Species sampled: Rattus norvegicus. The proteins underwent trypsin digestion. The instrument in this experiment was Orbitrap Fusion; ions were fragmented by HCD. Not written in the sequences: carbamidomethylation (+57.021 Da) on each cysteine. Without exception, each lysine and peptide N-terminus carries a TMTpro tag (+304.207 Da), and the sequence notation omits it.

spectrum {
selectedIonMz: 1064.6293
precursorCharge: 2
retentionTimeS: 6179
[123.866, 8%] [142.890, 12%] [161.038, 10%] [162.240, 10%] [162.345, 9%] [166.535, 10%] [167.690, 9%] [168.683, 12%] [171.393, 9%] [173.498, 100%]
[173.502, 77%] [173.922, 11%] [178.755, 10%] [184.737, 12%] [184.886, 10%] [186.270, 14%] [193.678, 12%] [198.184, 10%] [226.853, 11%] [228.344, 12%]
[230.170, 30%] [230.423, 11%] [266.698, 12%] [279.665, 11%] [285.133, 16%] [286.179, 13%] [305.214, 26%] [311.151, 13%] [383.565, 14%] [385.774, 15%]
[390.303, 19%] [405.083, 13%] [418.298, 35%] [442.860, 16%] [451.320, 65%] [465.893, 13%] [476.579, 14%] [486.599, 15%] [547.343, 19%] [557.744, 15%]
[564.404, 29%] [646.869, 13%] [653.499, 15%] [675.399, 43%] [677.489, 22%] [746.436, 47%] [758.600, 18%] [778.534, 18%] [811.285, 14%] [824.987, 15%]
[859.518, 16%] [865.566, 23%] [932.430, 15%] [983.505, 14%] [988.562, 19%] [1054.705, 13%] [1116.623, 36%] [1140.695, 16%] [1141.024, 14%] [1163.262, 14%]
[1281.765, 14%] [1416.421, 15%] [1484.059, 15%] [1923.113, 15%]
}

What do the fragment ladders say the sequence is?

At charge 2+, a precursor m/z of 1064.6293 gives a neutral mass of 2127.244 Da.

Reading the y ions from the C-terminus, with water plus a proton (19.018) as the start:
y1 451.320: +432.302 = K(+304.21)
y2 564.404: +113.084 = L/I
y3 677.489: +113.085 = L/I
y4 778.534: +101.045 = T
y5 865.566: +87.032 = S
y7 1140.695: +275.129 = a gap consistent with F + Q
Last y ion to whole peptide (MH+): 987.56 = a stretch that the mass alone does not identify

b ladder, starting at 1.007 for a proton, read from the N-terminus:
b1 418.298: +417.291 = L/I with the terminal +304.21
b2 547.343: +129.045 = E
b3 675.399: +128.056 = Q
b4 746.436: +71.037 = A
b5 859.518: +113.082 = L/I
b6 988.562: +129.044 = E
b7 1116.623: +128.061 = Q

From b 1116.623, y 865.566 and the neutral mass: 147.07 = F

LEQALEQFSTLLK is the matched peptide, and its calculated mass is 2127.244 Da. Telling L from I takes more than these masses.

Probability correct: 99%
Fragment annotation:
y1 451.320
b4 746.436
b3 675.399
b7 1116.623
b1 418.298
y2 564.404
cleaved tag 305.214
y5 865.566
y3 677.489
a1 390.303
b6 988.562
b2 547.343
y4 778.534
y7 1140.695
b5 859.518